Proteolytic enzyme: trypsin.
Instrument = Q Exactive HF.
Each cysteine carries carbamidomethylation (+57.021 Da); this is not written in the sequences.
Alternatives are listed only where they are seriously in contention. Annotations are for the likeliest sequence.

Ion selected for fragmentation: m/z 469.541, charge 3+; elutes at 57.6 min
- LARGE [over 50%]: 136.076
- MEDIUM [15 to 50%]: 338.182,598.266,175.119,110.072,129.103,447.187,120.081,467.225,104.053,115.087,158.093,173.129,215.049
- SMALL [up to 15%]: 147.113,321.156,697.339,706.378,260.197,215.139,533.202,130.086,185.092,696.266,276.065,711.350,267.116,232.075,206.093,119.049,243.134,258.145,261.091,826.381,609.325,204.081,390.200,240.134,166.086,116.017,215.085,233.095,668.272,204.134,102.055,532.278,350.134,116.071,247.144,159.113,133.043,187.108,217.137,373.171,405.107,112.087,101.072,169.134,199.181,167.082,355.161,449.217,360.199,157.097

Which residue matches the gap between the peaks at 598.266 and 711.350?
The step is 113.084; leucine or isoleucine (L/I) has residue mass 113.084 and matches it.

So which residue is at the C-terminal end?
The residue is arginine (R).

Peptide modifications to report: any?
No, none.

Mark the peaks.
ion	m/z
y1	175.119
y2	338.182
y3	467.225
y4	598.266
y5	711.350
b2	258.145
b3	373.171
b4	533.202
b5	696.266
y1-NH3	158.093
y2-NH3	321.156
y3-H2O	449.217
b2-H2O	240.134
b3-H2O	355.161
a5	668.272
int(ME-CO)	233.095
int(ME)	261.091
int(DC)	276.065
int(EDC)	405.107
imm. E	102.055
imm. M	104.053
imm. R-NH3	112.087
imm. C(cam)	133.043
imm. Y	136.076

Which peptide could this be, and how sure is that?
KEDCYLMEYR
Confidence: 0.99

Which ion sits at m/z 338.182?
m/z 338.182 is assigned as y2, that is, the last 2 residues (YR), charge 1+.